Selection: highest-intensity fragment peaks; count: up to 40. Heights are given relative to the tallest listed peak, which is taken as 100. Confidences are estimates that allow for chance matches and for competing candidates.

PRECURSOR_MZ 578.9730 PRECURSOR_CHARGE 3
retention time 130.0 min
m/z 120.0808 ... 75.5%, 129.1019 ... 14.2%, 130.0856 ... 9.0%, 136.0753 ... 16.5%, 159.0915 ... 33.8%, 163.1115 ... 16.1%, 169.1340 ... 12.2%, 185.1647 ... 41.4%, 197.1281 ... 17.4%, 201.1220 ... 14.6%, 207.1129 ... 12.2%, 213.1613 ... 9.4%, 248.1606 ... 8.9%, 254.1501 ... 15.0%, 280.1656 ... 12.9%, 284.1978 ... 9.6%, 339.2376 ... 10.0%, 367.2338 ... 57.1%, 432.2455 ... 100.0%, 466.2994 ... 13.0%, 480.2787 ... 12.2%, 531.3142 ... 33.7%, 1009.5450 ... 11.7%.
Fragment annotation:
ion	m/z
immonium F	120.0808
y(1)-18	129.1019
y(1)-17	130.0856
y(3)-18(2+)	159.0915
int VP-28	169.1340
a(2)	185.1647
int VP	197.1281
b(2)	213.1613
y(2)	248.1606
y(4)	432.2455
y(5)	531.3142
Best hit: VIFDTGSANLWVPSTK
Confidence: 0.90
Modified residues: none | Formula: C80H123N19O24 | Monoisotopic mass: 1733.8988 Da | Error: -1.0 ppm | Matched intensity: 64% | Backbone bonds with an ion: 4 of 15 | Order not shown by the fragments: V1-I2, F3-W11, P13-S14, T15-K16

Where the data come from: The protease used was trypsin. Source instrument: Q Exactive Plus.